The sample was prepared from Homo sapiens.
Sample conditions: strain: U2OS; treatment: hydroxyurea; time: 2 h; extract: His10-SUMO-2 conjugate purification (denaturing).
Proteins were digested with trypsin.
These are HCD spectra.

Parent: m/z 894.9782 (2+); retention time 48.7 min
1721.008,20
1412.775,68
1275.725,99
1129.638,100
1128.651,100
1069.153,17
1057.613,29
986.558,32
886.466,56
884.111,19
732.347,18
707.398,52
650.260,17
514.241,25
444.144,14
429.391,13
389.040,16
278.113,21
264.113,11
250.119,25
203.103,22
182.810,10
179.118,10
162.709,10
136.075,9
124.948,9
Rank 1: NYVHFAATQVQNRIK, probability 90%
Modifications: none | Precursor mass error: -0.7 ppm | Explained intensity: 55% | Bonds covered: 5 of 14 | Protein match: E3 ubiquitin-protein ligase TRIM33 (TRIM33, Q9UPN9) | Location: 335-349 | Species: Homo sapiens | Stretches of unproven order: N1-Y2, A7-K15
Explained peaks:
- y(9)+, 1057.61
- y(10)+ +A, 1128.65
- y(11)+ +F, 1275.73
- y(12)+ +H, 1412.78
- b(2)+ +NY, 278.11
- b(4)+ +VH, 514.24
- b(6)+ +FA, 732.35
- a(2)+, 250.12
- precursor-NH3++, 886.47
- imm(Y), 136.08